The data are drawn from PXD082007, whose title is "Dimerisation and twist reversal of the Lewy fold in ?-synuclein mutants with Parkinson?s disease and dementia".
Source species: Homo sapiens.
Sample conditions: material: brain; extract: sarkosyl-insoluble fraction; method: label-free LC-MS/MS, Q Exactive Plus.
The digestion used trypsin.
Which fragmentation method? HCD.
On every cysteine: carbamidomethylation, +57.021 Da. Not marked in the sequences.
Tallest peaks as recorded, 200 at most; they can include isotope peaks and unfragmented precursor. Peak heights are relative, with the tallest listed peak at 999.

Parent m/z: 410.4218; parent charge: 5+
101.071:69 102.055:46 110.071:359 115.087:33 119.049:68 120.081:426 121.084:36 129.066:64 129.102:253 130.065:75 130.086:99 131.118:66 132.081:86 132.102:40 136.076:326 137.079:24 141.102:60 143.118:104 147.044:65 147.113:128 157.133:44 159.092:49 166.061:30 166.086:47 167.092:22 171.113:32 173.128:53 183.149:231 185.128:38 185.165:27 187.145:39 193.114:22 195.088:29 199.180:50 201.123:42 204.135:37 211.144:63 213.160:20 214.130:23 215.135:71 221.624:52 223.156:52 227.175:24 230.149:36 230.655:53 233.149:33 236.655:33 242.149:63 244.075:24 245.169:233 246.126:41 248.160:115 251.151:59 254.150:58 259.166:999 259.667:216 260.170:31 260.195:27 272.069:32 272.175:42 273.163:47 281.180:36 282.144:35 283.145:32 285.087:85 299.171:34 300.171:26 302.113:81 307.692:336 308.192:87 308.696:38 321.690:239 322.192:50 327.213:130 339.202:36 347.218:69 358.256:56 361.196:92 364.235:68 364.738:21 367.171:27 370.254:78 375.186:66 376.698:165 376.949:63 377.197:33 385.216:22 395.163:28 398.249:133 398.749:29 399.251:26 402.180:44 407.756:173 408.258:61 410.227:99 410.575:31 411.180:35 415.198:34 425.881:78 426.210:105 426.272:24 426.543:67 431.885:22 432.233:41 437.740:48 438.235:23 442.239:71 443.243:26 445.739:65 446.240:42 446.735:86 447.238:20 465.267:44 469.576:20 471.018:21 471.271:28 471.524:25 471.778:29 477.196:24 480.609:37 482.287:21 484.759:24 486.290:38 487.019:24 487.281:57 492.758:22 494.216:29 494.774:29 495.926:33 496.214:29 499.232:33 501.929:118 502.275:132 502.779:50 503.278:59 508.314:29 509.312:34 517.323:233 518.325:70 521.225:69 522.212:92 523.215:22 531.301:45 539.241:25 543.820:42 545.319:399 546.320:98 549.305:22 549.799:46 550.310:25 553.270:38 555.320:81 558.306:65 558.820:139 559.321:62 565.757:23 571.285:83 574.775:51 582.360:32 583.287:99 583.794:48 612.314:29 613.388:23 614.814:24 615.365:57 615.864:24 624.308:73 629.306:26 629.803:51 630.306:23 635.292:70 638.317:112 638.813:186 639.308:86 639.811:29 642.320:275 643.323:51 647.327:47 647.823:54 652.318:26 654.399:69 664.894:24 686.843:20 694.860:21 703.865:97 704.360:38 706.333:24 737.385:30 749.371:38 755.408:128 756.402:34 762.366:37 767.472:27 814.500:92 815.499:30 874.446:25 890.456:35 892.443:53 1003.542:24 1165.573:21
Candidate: GIRAFPLQCIHIAEGHTK 99%
Modifications: only the fixed ones
Error: -2.9 ppm
Intensity explained: 38%
Backbone bonds with an ion: 15 of 17
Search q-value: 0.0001
Species: Homo sapiens
Observed mass: 2047.073 Da
Interpreted peaks:
* 120.081 = Imm-F
* 545.319 = b5
* 110.071 = Imm-H
* 642.320 = y6
* 129.102 = y1-18
* 321.690 = b6^2+
* 517.323 = a5
* 638.813 = y11-17^2+
* 398.249 = b4
* 327.213 = b3
* 147.113 = y1
* 755.408 = y7
* 501.929 = y13^3+
* 248.160 = y2
* 638.317 = y11-18^2+
* 143.118 = a2
* 130.086 = y1-17
* 583.287 = y10^2+
* 546.320 = b5 13C
* 703.865 = y12^2+
* 446.735 = y8^2+
* 571.285 = y5
* 370.254 = a4
* 624.308 = y6-18
* 442.239 = y4
* 518.325 = a5 13C
* 101.071 = Imm-Q
* 364.235 = int IHI
* 221.624 = y4^2+
* 643.323 = y6 13C
* 574.775 = y10-17^2+
* 322.192 = b6^2+ 13C
* 583.794 = y10^2+ 13C
* 273.163 = b5^2+
* 647.327 = y11^2+
* 102.055 = Imm-E
* 402.180 = int LQC
* 553.270 = y5-18
* 704.360 = y12^2+ 13C
* 749.371 = int PLQCIH
* 230.149 = y2-18
* 339.202 = int PLQ
* 121.084 = Imm-F 13C
* 411.180 = int CIH
* 499.232 = int PLQC
* 171.113 = b2
* 612.314 = int PLQCI
* 399.251 = b4 13C
* 443.243 = y4 13C
* 874.446 = y8-18
* 539.241 = int QCIH
* 431.885 = y11^3+
* 385.216 = y3
* 193.114 = y3^2+
* 1165.573 = y10
* 694.860 = y12-18^2+
* 469.576 = y12^3+
* 447.238 = y8^2+ 13C